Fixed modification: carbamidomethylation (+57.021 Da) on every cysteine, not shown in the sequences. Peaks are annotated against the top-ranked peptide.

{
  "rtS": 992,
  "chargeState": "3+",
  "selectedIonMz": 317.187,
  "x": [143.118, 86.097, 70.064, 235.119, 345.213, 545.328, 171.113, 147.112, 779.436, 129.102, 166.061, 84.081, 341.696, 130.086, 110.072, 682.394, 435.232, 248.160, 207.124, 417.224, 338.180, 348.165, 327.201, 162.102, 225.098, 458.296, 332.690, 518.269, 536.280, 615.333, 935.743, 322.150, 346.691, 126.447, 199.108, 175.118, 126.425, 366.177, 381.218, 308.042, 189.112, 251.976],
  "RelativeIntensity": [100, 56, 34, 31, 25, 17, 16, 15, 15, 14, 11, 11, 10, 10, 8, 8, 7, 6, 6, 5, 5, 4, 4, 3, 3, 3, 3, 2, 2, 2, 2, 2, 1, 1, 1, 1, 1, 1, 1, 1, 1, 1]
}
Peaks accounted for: {"y1 +K": 147.11, "y2 +T": 248.16, "y3 +P": 345.21, "y4 +L": 458.30, "y5 +S": 545.33, "y6++ +H": 341.70, "y7 +P": 779.44, "b2 +GL": 171.11, "y1-H2O": 129.10, "y1-NH3": 130.09, "y3-H2O": 327.20, "y6-H2O++": 332.69, "y7-H2O++": 381.22, "a2": 143.12, "int. PT": 199.11, "int. PH-CO": 207.12, "int. HS": 225.10, "int. PH": 235.12, "int. PHS": 322.15, "int. HSL": 338.18, "int. LPHS": 435.23, "immonium P": 70.06, "immonium K-NH3": 84.08, "immonium L/I": 86.10, "immonium H": 110.07}
Best candidate: GLPHSLPTK, probability 99%
PTMs: none
Chemical formula: C43H72N12O12
Calculated monoisotopic mass: 948.5393 Da
Matched intensity: 89%
Protein match: Small ribosomal subunit protein uS5 (SMACR_07419, A0A8S8ZMB3)
Location: 159-167
Cleavage: one end was not made by the enzyme

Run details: The biological material was derived from Sordaria macrospora. The proteins underwent trypsin digestion.